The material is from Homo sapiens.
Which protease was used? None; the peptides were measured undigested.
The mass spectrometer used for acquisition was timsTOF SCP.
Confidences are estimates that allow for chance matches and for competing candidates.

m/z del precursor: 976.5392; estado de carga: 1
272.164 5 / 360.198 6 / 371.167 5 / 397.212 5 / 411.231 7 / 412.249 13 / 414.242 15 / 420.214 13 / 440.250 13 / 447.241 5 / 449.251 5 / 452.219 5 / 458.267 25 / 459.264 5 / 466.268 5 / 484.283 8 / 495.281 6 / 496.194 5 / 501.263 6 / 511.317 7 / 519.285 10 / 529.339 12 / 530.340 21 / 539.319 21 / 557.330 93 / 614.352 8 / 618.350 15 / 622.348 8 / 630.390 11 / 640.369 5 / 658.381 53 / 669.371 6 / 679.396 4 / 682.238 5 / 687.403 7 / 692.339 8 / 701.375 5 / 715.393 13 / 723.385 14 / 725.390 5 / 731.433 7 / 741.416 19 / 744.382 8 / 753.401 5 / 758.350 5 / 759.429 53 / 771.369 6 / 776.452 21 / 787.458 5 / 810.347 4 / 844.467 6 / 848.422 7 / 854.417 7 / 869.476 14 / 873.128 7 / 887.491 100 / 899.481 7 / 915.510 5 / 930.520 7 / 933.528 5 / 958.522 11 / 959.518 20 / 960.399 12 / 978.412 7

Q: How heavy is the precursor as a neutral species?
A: Neutral mass = 1 × (m/z − 1.00728) = 975.532 Da.

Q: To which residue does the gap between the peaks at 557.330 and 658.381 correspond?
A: A gap of 101.051 fits threonine (T), residue mass 101.048.

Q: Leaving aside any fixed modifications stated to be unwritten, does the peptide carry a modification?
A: Nope.

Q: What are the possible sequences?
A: KETVVTTQA, 0.99

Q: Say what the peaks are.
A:
y4 420.214
b4-H2O 440.250
b4 458.267
b4 M+1 459.264
y5-H2O 501.263
y5 519.285
a5 529.339
b5-H2O 539.319
b5 557.330
y6 618.350
a6 630.390
b6-H2O 640.369
b6 658.381
y7-H2O 701.375
a7 731.433
b7-H2O 741.416
b7 759.429
y8 848.422
b8-H2O 869.476
b8 887.491
prec-H2O 958.522
prec-NH3 959.518